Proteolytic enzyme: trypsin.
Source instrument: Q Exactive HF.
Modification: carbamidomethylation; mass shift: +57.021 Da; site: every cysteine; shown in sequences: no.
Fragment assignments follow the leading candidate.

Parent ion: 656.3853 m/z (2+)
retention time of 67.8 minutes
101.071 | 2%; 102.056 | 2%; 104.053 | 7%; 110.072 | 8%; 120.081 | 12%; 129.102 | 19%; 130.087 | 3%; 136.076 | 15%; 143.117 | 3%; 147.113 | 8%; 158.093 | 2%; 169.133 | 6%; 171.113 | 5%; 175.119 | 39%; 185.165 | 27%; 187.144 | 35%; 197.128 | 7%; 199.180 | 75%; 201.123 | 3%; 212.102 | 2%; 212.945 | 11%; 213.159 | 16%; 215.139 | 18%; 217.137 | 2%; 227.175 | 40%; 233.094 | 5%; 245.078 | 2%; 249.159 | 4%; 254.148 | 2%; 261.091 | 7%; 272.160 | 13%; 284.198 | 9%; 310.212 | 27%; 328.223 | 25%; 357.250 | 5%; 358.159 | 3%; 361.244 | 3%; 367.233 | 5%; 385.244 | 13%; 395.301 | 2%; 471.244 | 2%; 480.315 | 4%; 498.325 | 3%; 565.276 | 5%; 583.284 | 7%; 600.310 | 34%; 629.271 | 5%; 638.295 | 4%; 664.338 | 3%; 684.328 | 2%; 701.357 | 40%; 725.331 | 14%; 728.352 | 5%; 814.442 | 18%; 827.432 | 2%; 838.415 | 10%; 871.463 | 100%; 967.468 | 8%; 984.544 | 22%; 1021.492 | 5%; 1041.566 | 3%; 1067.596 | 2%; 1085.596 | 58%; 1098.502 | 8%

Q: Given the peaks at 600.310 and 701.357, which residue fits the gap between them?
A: Between the peaks lies a gap of 101.047, matching threonine (T), for which the residue mass is 101.048.

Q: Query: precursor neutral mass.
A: Neutral mass: 1310.756 Da; formula: (m/z − 1.00728) × 2.

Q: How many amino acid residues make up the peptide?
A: 12 residues.

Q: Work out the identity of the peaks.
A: 175.119 (y1 +R), 600.310 (y5), 701.357 (y6 +T), 814.442 (y7 +I), 871.463 (y8 +G), 984.544 (y9 +L), 1085.596 (y10 +T), 227.175 (b2 +II), 328.223 (b3 +T), 498.325 (b5 +LG), 158.093 (y1-NH3), 583.284 (y5-NH3), 684.328 (y6-NH3), 310.212 (b3-H2O), 480.315 (b5-H2O), 199.180 (a2), 143.117 (LG-CO internal), 171.113 (LG internal), 187.144 (IT-CO internal), 197.128 (IT-H2O internal), 212.102 (PN internal), 215.139 (IT internal), 254.148 (TLG-H2O internal), 272.160 (TLG internal), 284.198 (LGI internal), 385.244 (ITLG internal)

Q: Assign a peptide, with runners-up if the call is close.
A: IITLGITPNVDR
Estimated probability: 99%

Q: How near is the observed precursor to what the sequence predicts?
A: The calculated m/z is 656.3852, so the error is +0.2 ppm.